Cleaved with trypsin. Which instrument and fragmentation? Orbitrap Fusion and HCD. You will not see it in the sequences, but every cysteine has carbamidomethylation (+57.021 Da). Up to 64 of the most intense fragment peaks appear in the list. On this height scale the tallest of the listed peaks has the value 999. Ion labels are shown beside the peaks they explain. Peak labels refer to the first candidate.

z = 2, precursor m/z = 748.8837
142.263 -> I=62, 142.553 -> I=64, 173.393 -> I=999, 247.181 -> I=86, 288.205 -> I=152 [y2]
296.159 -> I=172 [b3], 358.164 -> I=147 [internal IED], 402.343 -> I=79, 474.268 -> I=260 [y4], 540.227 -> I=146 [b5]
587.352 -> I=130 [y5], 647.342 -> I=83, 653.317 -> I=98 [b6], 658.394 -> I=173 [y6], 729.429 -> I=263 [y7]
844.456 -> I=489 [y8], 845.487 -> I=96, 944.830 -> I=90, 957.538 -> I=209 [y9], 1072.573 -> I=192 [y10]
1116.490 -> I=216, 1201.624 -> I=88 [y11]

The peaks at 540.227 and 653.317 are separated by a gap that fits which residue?
Between the peaks lies a gap of 113.090, matching leucine or isoleucine (L/I), for which the residue mass is 113.084.

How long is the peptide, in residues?
The peptide has 14 residues.

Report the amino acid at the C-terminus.
Arginine (R)

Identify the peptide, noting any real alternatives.
(pyro)-QAIEDLDAAIGEIR
Est. probability: 0.99